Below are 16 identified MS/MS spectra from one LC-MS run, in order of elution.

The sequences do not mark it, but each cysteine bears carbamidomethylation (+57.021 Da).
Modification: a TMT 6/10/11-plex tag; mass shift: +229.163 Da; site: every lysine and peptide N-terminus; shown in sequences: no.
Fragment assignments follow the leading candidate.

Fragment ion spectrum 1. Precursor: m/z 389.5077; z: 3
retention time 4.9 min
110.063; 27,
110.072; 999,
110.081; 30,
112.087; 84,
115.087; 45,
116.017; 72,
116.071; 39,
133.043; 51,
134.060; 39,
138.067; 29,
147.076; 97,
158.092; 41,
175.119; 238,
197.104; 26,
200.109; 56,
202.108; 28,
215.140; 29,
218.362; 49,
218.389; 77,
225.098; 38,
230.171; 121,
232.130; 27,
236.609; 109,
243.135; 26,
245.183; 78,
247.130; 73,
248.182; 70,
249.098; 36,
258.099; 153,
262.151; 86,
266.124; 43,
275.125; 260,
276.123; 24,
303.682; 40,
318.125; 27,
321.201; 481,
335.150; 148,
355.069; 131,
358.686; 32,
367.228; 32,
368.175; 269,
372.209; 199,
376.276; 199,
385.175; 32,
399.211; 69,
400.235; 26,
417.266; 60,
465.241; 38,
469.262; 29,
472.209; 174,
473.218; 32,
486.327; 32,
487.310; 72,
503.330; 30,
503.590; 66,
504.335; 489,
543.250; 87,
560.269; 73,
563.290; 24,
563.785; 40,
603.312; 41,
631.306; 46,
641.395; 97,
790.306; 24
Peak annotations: y1 (175.119) | y2 (335.150) | y3 (472.209) | y3²⁺ (236.609) | y4 (543.250) | y6 (790.306) | y1-NH3 (158.092) | y2-NH3 (318.125) | b3-CH4SO (560.269) | b4-CH4SO (631.306) | precursor-CH4SO³⁺ (368.175) | Imm-H (110.072) | Imm-R-NH3 (112.087) | Imm-C(cam) (133.043) | intact tag (230.171)
Proposed peptides:
* M[+15.9949]SCAHCR (near certain)
Precursor mass error: +1.6 ppm | Share of listed intensity explained: 39% | Source protein: Zinc finger MYM-type containing 3 (Zmym3, A0A8I6A895) | Protein's organism: Rattus norvegicus

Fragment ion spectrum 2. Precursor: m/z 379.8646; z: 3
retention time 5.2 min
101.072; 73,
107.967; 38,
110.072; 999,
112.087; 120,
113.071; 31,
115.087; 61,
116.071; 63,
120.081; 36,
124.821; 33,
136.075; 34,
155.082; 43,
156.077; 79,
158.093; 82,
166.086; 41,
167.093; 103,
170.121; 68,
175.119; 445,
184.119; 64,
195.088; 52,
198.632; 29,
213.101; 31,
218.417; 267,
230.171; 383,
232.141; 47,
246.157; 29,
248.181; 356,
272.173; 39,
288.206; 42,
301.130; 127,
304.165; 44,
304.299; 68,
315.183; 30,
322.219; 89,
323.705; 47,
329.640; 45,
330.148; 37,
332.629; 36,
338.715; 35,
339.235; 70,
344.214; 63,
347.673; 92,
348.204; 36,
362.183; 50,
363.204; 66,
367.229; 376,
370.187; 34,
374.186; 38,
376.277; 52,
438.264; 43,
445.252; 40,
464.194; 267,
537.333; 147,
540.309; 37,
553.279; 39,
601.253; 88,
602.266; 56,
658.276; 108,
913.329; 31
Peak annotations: y1 (175.119) | y2 (304.165) | y3 (464.194) | y4 (601.253) | y4²⁺ (301.130) | y5 (658.276) | y5²⁺ (329.640) | b1 (367.229) | b1²⁺ (184.119) | b3 (537.333) | y1-NH3 (158.093) | a1 (339.235) | precursor-NH3³⁺ (374.186) | internal GH-CO (167.093) | internal GH (195.088) | Imm-H (110.072) | Imm-R-NH3 (112.087) | intact tag (230.171)
Proposed peptides:
* HLGHCER (near certain)
Precursor mass error: +0.7 ppm | Share of listed intensity explained: 59% | Source protein: CD164 molecule like 2 (Cd164l2, A0ABK0LYT1) | Protein's organism: Rattus norvegicus

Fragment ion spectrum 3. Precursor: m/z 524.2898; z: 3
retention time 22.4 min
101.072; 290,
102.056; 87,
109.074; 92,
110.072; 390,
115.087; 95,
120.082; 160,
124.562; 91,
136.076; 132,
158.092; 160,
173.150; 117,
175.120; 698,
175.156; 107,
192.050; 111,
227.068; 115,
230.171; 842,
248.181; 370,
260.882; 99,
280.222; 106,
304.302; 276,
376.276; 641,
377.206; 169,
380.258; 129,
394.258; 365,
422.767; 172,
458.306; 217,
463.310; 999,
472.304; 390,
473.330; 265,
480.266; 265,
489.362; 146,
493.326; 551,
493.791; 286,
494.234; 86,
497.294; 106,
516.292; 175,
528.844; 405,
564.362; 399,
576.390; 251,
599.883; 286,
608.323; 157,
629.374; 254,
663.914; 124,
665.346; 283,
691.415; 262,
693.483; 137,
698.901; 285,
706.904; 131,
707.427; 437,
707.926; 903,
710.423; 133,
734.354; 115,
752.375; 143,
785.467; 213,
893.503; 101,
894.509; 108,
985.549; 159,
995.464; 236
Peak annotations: y1 (376.276) | y2 (463.310) | y3 (576.390) | y4 (691.415) | b2 (480.266) | b3 (608.323) | b4 (665.346) | b5 (752.375) | b7 (995.464) | Imm-Q (101.072) | Imm-Y (136.076) | intact tag (230.171)
Proposed peptides:
* SYQGSQDLSK (near certain)
Precursor mass error: +4.5 ppm | Share of listed intensity explained: 30% | Source protein: Dehydrogenase/reductase 13 (Dhrs13, A0ABK0LED0) | Protein's organism: Rattus norvegicus
Looks chimeric with: KAEGVLAAQAR, 3+, precursor 524.66. Ions: y1 (175.120) | y5 (516.292) | y6 (629.374) | y8 (785.467) | y10 (985.549)

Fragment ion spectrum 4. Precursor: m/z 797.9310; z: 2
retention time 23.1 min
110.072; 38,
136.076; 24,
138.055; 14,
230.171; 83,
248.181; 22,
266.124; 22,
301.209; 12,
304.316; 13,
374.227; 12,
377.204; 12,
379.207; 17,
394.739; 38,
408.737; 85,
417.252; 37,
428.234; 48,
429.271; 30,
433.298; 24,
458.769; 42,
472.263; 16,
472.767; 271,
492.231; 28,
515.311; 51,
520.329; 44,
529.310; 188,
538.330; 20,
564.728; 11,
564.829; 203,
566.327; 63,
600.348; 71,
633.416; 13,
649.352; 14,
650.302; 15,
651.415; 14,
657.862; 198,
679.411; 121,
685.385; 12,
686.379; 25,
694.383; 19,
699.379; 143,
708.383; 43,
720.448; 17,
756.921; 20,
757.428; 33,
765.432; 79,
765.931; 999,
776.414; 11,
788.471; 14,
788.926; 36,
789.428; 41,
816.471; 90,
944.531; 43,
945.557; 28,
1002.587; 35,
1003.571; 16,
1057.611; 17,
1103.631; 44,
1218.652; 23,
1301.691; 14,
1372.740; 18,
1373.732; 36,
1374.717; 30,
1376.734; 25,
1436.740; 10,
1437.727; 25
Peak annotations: y2 (433.298) | y3 (520.329) | y4 (633.416) | y5 (720.448) | y7 (945.557) | y8 (1002.587) | y9 (1103.631) | y10 (1218.652) | b1 (377.204) | b2 (492.231) | b4 (650.302) | b2-CH4SO (428.234) | precursor-CH4SO²⁺ (765.931) | precursor-H2O²⁺ (788.926) | precursor-NH3²⁺ (789.428) | intact tag (230.171)
Proposed peptides:
* M[+15.9949]DTGPQSLSGK (very likely)
Precursor mass error: +2.3 ppm | Share of listed intensity explained: 39% | Source protein: General transcription factor IIF subunit 1 (Gtf2f1, Q6AY96) | Protein's organism: Rattus norvegicus

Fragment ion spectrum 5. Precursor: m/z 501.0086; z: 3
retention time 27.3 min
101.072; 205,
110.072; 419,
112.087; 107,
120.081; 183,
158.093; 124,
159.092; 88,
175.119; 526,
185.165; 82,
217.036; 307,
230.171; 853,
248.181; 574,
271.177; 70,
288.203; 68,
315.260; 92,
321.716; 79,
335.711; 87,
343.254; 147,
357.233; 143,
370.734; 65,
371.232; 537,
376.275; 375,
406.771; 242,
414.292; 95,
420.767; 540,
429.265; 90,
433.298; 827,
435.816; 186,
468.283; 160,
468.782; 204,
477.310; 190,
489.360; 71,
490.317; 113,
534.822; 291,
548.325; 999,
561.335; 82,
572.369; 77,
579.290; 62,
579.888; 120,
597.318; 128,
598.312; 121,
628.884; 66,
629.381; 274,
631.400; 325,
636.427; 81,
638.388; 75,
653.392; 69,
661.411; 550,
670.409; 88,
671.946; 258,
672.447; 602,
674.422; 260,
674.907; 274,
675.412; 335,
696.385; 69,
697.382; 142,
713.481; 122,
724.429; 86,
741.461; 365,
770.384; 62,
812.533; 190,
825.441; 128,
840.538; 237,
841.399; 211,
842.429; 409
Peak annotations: y1 (376.275) | y4 (631.400) | y7²⁺ (579.888) | b1 (343.254) | b2 (414.292) | b4²⁺ (435.816) | a1 (315.260) | intact tag (230.171)
Proposed peptides:
* LAVKPGTK (very likely)
Precursor mass error: +2.1 ppm | Share of listed intensity explained: 15% | Source protein: Poly [ADP-ribose] polymerase 1 (Parp1, P27008) | Protein's organism: Rattus norvegicus

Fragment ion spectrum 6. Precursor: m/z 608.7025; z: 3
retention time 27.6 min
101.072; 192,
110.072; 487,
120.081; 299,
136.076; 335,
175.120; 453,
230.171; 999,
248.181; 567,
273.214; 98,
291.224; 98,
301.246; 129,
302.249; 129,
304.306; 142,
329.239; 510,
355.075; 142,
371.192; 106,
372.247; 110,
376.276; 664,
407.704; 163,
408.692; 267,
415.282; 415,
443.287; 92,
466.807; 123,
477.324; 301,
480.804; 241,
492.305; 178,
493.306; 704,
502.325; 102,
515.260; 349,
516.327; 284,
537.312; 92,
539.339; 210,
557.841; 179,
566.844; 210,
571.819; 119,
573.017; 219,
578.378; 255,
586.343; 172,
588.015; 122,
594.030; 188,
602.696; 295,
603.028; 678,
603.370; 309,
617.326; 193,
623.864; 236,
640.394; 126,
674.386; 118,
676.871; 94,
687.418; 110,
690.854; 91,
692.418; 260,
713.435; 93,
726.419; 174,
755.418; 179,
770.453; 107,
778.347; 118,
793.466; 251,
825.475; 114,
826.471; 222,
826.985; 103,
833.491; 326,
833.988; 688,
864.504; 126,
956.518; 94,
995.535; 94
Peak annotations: y1 (376.276) | y2 (477.324) | y3 (578.378) | y4 (692.418) | y5 (793.466) | y6 (864.504) | y7 (995.535) | b3²⁺ (415.282) | b4²⁺ (480.804) | b5²⁺ (516.327) | b6²⁺ (566.844) | b7²⁺ (623.864) | b8²⁺ (674.386) | b6-H2O²⁺ (557.841) | precursor-H2O³⁺ (602.696) | precursor-NH3³⁺ (603.028) | intact tag (230.171)
Proposed peptides:
* KLEMATNTTK (near certain)
Precursor mass error: +3.4 ppm | Share of listed intensity explained: 36% | Source protein: Switching B-cell complex subunit SWAP70 (Swap70, D3ZRE7) | Protein's organism: Rattus norvegicus

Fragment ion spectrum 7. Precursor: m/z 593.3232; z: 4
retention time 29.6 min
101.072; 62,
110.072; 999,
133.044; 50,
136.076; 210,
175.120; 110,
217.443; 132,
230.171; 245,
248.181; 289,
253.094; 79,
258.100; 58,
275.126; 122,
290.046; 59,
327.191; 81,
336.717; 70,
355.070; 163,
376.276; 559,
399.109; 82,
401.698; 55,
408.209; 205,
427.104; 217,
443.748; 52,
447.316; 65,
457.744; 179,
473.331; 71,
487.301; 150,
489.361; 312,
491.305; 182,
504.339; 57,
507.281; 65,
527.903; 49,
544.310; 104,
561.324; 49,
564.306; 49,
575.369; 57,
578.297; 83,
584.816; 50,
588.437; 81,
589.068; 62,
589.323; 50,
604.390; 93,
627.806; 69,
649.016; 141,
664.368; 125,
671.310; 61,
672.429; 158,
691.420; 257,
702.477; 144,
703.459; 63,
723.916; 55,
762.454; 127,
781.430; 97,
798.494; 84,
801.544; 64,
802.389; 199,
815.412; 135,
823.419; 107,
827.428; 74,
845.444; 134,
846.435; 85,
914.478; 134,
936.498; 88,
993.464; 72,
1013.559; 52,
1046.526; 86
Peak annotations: y1 (175.120) | y13²⁺ (723.916) | y14²⁺ (781.430) | b3 (544.310) | precursor-NH3⁴⁺ (589.068) | Imm-Q (101.072) | Imm-H (110.072) | intact tag (230.171) | precursor-NH3⁴⁺ 13C (589.323)
Proposed peptides:
* AWGHQDTESLRPAHILGPR (very likely)
Precursor mass error: +3.4 ppm | Share of listed intensity explained: 21% | Source protein: Sulfhydryl oxidase (Qsox2, D3ZP13) | Protein's organism: Rattus norvegicus

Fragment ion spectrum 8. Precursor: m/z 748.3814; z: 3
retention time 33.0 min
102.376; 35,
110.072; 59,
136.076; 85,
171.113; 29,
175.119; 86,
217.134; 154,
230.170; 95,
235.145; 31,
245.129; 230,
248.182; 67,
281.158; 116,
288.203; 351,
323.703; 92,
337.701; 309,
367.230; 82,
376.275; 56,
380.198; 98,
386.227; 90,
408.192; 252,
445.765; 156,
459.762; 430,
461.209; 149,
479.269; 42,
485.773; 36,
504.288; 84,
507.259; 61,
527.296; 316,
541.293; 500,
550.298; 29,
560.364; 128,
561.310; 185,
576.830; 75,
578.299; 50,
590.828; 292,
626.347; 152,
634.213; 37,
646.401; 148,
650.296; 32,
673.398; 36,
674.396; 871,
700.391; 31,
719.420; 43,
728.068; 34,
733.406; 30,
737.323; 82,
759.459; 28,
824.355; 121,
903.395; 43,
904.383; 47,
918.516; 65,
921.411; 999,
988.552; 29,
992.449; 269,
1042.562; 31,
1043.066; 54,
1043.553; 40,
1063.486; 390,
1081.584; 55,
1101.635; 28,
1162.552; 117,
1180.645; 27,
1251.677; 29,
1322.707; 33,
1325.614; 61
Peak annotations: y1 (175.119) | y2 (288.203) | y5 (650.296) | y6 (737.323) | y7 (824.355) | y8 (921.411) | y8²⁺ (461.209) | y9 (992.449) | y10 (1063.486) | y11 (1162.552) | y12 (1325.614) | b1 (367.230) | b2 (504.288) | b3 (561.310) | b3²⁺ (281.158) | b4 (674.396) | b4²⁺ (337.701) | b5²⁺ (386.227) | b6 (918.516) | b6²⁺ (459.762) | b7 (1081.584) | b7²⁺ (541.293) | b8 (1180.645) | b8²⁺ (590.828) | b9 (1251.677) | b9²⁺ (626.347) | y8-H2O (903.395) | y8-NH3 (904.383) | a4 (646.401) | internal GI (171.113) | internal PF-CO (217.134) | internal PF (245.129) | internal PFY (408.192) | internal PFYV (507.259) | internal PFYVA (578.299) | internal PSSSCD (634.213) | Imm-H (110.072) | Imm-Y (136.076) | intact tag (230.170)
Proposed peptides:
* HHGIPFYVAAPSSSCDLR (near certain)
Precursor mass error: +3.0 ppm | Share of listed intensity explained: 82%

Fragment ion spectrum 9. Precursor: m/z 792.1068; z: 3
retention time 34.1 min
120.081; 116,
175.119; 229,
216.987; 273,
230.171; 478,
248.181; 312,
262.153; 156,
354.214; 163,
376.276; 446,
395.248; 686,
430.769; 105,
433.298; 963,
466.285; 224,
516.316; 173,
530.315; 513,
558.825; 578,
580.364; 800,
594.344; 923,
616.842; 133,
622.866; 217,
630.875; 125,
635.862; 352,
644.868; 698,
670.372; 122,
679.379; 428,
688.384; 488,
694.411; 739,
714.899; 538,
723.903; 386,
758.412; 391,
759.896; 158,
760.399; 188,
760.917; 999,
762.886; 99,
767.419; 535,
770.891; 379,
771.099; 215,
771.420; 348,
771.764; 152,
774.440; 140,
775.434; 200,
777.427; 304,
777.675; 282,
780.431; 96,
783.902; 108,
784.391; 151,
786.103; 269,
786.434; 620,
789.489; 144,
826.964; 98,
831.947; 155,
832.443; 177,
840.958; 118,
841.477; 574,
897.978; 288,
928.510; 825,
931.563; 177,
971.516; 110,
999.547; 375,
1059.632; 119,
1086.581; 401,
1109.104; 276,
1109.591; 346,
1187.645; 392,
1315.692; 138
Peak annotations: y1 (376.276) | y2 (433.298) | y3 (580.364) | y4 (694.411) | y5 (841.477) | y6 (928.510) | y7 (999.547) | y8 (1086.581) | y11 (1315.692) | b3 (789.489) | b3²⁺ (395.248) | b4²⁺ (430.769) | b5 (931.563) | b5²⁺ (466.285) | b6²⁺ (530.315) | b7²⁺ (558.825) | b8²⁺ (594.344) | b9²⁺ (644.868) | b10²⁺ (688.384) | b11²⁺ (723.903) | b12²⁺ (767.419) | b13²⁺ (840.958) | b14²⁺ (897.978) | b15²⁺ (971.516) | b9-H2O²⁺ (635.862) | b10-H2O²⁺ (679.379) | b11-H2O²⁺ (714.899) | b12-H2O²⁺ (758.412) | b13-H2O²⁺ (831.947) | b13-NH3²⁺ (832.443) | precursor-H2O³⁺ (786.103) | precursor-NH3³⁺ (786.434) | Imm-F (120.081) | intact tag (230.171)
Proposed peptides:
* KSDAAQGATSASFNFGK (near certain)
Precursor mass error: +3.7 ppm | Share of listed intensity explained: 68% | Source protein: Nuclear pore complex protein Nup50 (Nup50, O08587) | Protein's organism: Rattus norvegicus

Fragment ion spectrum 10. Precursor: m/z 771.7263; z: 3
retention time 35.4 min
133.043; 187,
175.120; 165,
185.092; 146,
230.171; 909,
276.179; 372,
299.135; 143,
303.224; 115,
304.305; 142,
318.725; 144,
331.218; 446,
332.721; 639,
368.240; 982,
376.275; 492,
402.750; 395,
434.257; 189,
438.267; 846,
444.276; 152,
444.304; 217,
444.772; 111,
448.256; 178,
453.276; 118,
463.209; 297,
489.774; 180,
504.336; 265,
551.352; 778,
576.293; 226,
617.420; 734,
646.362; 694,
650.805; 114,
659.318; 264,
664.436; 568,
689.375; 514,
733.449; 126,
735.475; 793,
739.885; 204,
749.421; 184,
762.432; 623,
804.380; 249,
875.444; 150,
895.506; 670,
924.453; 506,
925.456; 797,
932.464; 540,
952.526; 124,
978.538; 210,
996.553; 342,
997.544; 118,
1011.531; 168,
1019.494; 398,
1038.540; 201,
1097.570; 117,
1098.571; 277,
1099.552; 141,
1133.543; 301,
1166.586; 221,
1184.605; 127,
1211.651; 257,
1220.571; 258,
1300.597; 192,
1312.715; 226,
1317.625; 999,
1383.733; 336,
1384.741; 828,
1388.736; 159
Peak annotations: y1 (175.120) | y3 (463.209) | y4 (576.293) | y5 (689.375) | y7 (875.444) | y8 (932.464) | y9 (1019.494) | y10 (1133.543) | y11 (1220.571) | y12 (1317.625) | y12²⁺ (659.318) | b2 (438.267) | b3 (551.352) | b3²⁺ (276.179) | b4 (664.436) | b4²⁺ (332.721) | b5 (735.475) | b5²⁺ (368.240) | b6 (895.506) | b6²⁺ (448.256) | b7 (996.553) | y12-NH3 (1300.597) | y12-NH3²⁺ (650.805) | b7-H2O (978.538) | b7-H2O²⁺ (489.774) | internal PS (185.092) | internal PSN (299.135) | Imm-C(cam) (133.043) | intact tag (230.171)
Proposed peptides:
* AHILACTPSNSGADLLCQR (near certain)
Precursor mass error: +0.1 ppm | Share of listed intensity explained: 55% | Source protein: RNA helicase (Mov10, A6K3P8) | Protein's organism: Rattus norvegicus

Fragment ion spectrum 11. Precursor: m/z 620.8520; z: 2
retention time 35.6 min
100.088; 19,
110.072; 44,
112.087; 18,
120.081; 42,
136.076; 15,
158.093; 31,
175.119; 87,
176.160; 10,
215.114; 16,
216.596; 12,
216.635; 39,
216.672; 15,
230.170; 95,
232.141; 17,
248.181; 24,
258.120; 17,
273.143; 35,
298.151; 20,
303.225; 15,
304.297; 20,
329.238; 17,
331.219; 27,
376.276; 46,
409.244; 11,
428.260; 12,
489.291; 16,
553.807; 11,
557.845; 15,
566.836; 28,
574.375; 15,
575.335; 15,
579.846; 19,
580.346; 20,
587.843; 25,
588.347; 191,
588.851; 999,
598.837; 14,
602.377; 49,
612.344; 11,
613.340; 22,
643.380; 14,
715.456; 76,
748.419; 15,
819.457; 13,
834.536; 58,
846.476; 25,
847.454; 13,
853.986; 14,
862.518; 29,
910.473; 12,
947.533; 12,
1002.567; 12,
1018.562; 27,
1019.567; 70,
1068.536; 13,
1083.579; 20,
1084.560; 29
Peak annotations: y1 (175.119) | y2 (232.141) | y8 (910.473) | b1 (331.219) | b3 (489.291) | b4 (602.377) | b5 (715.456) | b6 (862.518) | y1-NH3 (158.093) | y2-NH3 (215.114) | y5-CH4SO (575.335) | a1 (303.225) | a4 (574.375) | a6 (834.536) | precursor-CH4SO²⁺ (588.851) | precursor-NH3²⁺ (612.344) | Imm-R-NH3 (112.087) | Imm-F (120.081) | intact tag (230.170)
Proposed peptides:
* TGTILFM[+15.9949]GR (near certain)
Precursor mass error: +3.7 ppm | Share of listed intensity explained: 62% | Source protein: Neuroserpin (Serpini1, Q9JLD2) | Protein's organism: Rattus norvegicus

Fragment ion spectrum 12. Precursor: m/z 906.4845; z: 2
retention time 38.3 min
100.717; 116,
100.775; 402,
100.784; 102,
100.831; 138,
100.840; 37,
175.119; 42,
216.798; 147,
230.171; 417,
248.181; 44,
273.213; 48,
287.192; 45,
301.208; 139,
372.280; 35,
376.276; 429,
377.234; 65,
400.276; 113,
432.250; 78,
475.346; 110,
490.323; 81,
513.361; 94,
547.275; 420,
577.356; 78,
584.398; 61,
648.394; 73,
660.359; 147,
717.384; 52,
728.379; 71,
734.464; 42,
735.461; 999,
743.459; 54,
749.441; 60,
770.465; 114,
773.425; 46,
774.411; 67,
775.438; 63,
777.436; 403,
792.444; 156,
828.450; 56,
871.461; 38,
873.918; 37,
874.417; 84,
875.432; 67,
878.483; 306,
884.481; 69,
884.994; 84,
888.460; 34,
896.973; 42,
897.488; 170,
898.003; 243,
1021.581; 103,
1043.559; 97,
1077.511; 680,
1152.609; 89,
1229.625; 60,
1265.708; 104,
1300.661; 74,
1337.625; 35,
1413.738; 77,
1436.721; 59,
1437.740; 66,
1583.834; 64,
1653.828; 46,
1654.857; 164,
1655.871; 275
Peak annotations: y1 (376.276) | y2 (475.346) | y4 (735.461) | y9 (1152.609) | y10 (1265.708) | b1 (301.208) | b2 (432.250) | b3 (547.275) | b4 (660.359) | b5 (717.384) | b6 (774.411) | b9 (1077.511) | b11 (1337.625) | a1 (273.213) | precursor-H2O²⁺ (897.488) | intact tag (230.171)
Proposed peptides:
* AMDIGGTSDPYVK (near certain)
Precursor mass error: +0.2 ppm | Share of listed intensity explained: 45% | Source protein: Synaptotagmin-7 (Syt7, Q62747) | Protein's organism: Rattus norvegicus

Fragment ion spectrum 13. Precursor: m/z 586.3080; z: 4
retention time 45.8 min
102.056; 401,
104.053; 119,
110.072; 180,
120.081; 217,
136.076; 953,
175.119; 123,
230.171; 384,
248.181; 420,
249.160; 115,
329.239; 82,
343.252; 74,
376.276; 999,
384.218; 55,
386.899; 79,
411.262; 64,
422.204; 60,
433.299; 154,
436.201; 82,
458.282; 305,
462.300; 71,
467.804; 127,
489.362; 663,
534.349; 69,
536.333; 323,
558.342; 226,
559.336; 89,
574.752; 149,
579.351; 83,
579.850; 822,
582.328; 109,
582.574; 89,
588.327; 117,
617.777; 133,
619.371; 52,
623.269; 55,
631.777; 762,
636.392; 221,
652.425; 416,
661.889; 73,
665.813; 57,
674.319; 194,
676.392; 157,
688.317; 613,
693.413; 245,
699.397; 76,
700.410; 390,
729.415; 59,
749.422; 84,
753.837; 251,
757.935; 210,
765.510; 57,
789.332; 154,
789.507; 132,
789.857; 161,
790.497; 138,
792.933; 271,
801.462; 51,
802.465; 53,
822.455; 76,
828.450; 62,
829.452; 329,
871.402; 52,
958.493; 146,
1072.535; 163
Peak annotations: y1 (376.276) | y2 (489.362) | y3 (652.425) | y4 (765.510) | b5 (871.402) | b5²⁺ (436.201) | b7²⁺ (574.752) | b8²⁺ (631.777) | b9²⁺ (688.317) | b10²⁺ (753.837) | b8-NH3²⁺ (623.269) | Imm-E (102.056) | Imm-M (104.053) | Imm-H (110.072) | Imm-Y (136.076) | intact tag (230.171)
Proposed peptides:
* TECNHYNNIMALYLK (near certain)
Precursor mass error: +2.7 ppm | Share of listed intensity explained: 45% | Source protein: DNA damage-binding protein 1 (Ddb1, Q9ESW0) | Protein's organism: Rattus norvegicus

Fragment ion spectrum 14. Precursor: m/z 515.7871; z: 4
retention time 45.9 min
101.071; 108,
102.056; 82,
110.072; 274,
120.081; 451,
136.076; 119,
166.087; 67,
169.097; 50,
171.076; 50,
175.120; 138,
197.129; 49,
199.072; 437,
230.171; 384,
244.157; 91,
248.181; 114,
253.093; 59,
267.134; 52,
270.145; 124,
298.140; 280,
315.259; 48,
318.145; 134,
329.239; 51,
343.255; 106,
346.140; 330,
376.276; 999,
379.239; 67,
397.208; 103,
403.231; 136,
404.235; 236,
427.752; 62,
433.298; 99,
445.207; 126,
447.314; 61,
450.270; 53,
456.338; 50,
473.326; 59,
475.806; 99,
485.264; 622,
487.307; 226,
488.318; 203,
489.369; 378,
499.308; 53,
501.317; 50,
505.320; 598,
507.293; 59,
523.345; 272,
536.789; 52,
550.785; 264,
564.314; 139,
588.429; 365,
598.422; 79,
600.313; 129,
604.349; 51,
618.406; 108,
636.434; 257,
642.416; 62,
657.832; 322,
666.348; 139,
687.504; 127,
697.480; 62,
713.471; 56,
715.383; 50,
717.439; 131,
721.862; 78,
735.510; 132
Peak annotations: y1 (376.276) | y2 (505.320) | y3 (618.406) | b1 (329.239) | b4 (604.349) | b5 (717.439) | b6²⁺ (427.752) | b7²⁺ (485.264) | b8²⁺ (550.785) | b9²⁺ (600.313) | b10²⁺ (657.832) | b11²⁺ (721.862) | y2-H2O (487.307) | y2-H2O²⁺ (244.157) | b3-H2O (499.308) | internal DMV (346.140) | Imm-Q (101.071) | Imm-E (102.056) | Imm-H (110.072) | intact tag (230.171)
Proposed peptides:
* VTSSLHDMVDQLEK (very likely)
Precursor mass error: +8.1 ppm | Share of listed intensity explained: 46% | Source protein: NBAS subunit of NRZ tethering complex (Nbas, F1M0U5) | Protein's organism: Rattus norvegicus

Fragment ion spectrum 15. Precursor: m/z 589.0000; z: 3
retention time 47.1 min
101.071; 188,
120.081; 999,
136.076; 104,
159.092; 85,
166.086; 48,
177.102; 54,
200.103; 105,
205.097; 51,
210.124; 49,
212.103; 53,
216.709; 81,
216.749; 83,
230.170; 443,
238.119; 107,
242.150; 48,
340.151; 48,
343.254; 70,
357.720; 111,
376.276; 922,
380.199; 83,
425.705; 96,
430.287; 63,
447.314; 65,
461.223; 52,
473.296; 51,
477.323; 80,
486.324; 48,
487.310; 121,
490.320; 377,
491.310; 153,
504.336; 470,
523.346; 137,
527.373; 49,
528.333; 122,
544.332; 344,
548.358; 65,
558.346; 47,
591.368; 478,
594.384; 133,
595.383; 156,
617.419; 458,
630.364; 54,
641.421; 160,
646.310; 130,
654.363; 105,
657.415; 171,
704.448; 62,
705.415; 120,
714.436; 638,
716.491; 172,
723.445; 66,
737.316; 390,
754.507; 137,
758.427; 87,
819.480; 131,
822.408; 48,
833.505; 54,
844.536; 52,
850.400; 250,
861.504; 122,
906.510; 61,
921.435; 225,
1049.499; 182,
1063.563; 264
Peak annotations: y1 (376.276) | y2 (504.336) | y3 (617.419) | y4 (716.491) | y5 (844.536) | b4 (737.316) | b5 (850.400) | b6 (921.435) | b7 (1049.499) | y2-H2O (486.324) | y2-NH3 (487.310) | a5 (822.408) | Imm-Q (101.071) | intact tag (230.170)
Proposed peptides:
* MESCLAQVLQK (near certain)
Precursor mass error: +5.8 ppm | Share of listed intensity explained: 36% | Source protein: Cytoplasmic linker associated protein 1 (Clasp1, F1LNQ9) | Protein's organism: Rattus norvegicus

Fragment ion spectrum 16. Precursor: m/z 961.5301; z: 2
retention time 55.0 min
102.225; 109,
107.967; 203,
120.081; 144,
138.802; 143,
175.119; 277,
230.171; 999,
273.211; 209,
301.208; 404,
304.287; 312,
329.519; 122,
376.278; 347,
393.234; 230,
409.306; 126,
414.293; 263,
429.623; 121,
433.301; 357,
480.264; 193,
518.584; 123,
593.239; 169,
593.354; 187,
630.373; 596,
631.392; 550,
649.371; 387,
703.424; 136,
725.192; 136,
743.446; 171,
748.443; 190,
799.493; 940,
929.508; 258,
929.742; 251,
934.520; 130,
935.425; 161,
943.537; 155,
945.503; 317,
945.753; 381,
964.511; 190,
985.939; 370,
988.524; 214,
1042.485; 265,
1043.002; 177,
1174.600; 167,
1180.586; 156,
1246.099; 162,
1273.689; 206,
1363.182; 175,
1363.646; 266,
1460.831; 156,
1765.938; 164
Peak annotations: y1 (376.278) | y2 (433.301) | y4 (649.371) | y5 (748.443) | y6 (934.520) | b1 (301.208) | b2 (414.293) | b4 (630.373) | b5 (743.446) | b7 (988.524) | b8 (1174.600) | b9 (1273.689) | a1 (273.211) | intact tag (230.171)
Proposed peptides:
* ALTDLMNWVSEGK (near certain)
Precursor mass error: +3.7 ppm | Share of listed intensity explained: 37%

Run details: The biological material was derived from Rattus norvegicus. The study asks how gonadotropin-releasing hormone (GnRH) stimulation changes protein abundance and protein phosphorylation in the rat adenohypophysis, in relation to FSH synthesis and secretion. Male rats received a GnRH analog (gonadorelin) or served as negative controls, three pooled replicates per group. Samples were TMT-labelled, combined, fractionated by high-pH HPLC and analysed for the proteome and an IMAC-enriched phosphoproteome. Sample details: material: adenohypophysis; multiplexed conditions: negative control and GnRH (gonadorelin) treated. The digestion used trypsin. The instrument was Q Exactive HF, and the fragmentation method was HCD.